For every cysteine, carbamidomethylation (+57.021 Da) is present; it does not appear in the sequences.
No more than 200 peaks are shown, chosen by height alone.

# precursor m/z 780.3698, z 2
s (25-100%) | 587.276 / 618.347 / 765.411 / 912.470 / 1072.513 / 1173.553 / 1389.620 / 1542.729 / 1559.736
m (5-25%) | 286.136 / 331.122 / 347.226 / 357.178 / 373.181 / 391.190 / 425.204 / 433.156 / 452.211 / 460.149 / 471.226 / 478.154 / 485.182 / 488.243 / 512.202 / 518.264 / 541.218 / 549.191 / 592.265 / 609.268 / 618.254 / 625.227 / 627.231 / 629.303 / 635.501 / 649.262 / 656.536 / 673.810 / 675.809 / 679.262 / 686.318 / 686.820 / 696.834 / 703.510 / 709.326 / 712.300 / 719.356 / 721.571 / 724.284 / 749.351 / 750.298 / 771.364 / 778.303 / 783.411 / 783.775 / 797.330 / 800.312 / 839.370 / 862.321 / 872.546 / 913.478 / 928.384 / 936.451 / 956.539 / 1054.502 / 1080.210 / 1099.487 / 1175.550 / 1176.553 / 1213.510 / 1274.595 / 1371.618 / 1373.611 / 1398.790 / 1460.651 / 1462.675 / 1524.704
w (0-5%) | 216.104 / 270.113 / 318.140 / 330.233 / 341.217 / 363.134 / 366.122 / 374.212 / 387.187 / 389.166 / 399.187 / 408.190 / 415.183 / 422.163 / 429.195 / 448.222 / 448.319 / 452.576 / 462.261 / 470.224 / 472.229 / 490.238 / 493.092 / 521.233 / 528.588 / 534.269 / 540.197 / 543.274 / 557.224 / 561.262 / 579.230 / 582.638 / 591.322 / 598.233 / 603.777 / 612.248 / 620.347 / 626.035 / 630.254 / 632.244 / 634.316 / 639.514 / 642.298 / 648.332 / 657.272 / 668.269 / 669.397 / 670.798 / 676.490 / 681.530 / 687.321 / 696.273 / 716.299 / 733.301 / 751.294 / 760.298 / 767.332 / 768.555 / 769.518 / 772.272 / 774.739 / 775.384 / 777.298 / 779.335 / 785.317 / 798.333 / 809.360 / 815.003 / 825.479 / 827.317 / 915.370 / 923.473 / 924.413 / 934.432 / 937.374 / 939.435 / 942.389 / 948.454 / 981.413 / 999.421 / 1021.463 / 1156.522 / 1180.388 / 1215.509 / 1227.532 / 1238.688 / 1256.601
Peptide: VADTTCFFGVDLSK (very strong)
Elemental formula: C69H106N16O23S; Theoretical neutral mass: 1558.7337 Da; Backbone bonds with an ion: 11 of 13; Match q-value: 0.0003; Order not fixed by the main ion series: L12-K14
Peak assignments:
mz,ion
286.136,b3
347.226,y3
387.187,b4
389.166,int ADTT
448.222,y8-NH3++
462.261,y4
470.224,b5-H2O
478.154,int DTTC
488.243,b5
587.276,y10++
618.347,y6
629.303,y11-NH3++
630.254,b6-H2O
686.318,y12-H2O++
686.820,y12-NH3++
687.321,y12-NH3++ isotope
765.411,y7
771.364,precursor-H2O++
912.470,y8
913.478,y8 isotope
942.389,b8
981.413,b9-H2O
999.421,b9
1054.502,y9-H2O
1072.513,y9
1156.522,y10-NH3
1173.553,y10
1213.510,b11
1256.601,y11-H2O
1274.595,y11
1371.618,y12-H2O
1389.620,y12
1460.651,y13
1559.736,precursor

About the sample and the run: enzyme=trypsin. MS instrument: timsTOF Pro.